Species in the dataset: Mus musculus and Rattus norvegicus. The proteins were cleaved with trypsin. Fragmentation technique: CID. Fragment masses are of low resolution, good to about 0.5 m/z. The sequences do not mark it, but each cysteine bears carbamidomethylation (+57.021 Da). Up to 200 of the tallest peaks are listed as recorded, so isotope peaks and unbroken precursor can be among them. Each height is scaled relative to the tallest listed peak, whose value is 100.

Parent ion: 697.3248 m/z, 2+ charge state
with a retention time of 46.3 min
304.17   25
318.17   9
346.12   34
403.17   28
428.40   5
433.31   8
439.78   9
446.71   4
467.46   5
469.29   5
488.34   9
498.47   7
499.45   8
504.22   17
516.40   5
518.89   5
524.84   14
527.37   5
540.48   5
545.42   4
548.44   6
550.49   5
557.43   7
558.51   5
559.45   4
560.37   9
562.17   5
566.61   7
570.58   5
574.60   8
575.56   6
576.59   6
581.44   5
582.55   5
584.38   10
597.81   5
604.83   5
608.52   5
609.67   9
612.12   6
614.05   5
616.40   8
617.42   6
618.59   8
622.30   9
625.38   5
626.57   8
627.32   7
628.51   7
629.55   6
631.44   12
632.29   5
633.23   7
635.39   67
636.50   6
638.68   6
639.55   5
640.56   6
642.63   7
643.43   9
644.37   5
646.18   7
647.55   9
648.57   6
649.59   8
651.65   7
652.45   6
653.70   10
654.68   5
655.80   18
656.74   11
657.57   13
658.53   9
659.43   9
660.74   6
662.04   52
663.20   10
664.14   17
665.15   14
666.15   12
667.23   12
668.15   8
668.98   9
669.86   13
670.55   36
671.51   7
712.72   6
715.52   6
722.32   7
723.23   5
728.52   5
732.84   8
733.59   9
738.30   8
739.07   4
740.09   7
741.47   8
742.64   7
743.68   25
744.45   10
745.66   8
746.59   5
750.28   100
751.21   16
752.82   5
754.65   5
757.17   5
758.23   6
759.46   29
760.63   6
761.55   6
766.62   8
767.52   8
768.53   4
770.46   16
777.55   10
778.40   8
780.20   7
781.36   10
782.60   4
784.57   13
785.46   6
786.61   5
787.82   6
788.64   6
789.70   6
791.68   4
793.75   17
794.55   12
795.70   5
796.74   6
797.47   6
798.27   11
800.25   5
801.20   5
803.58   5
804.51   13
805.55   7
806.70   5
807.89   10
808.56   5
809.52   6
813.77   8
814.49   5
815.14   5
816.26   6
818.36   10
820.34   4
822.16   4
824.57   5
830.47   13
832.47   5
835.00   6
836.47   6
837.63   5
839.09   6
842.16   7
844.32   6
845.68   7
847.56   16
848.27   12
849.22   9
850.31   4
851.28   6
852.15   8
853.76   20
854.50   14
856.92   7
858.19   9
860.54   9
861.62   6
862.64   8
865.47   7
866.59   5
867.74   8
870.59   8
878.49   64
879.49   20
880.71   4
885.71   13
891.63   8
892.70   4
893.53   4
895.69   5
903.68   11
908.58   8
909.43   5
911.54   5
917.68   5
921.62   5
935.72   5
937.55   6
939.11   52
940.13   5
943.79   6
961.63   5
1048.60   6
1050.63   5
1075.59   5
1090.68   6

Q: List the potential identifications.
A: [-17.0265]-QYAGLKDMAEER
Probability: 99%
Competing matches: -

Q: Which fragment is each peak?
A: {"304.17": "y2", "318.17": "a3", "346.12": "b3", "403.17": "b4", "433.31": "y3", "439.78": "y7++", "504.22": "y4", "524.84": "y9++", "560.37": "y10++", "635.39": "y5", "636.50": "y5 isotope", "750.28": "y6", "751.21": "y6 isotope", "759.46": "b7", "760.63": "b7 isotope", "878.49": "y7", "879.49": "y7 isotope"}

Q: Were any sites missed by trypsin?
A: 1 left uncut: after K6.

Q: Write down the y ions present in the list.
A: y2, y3, y4, y5, y6, y7, y9 and y10.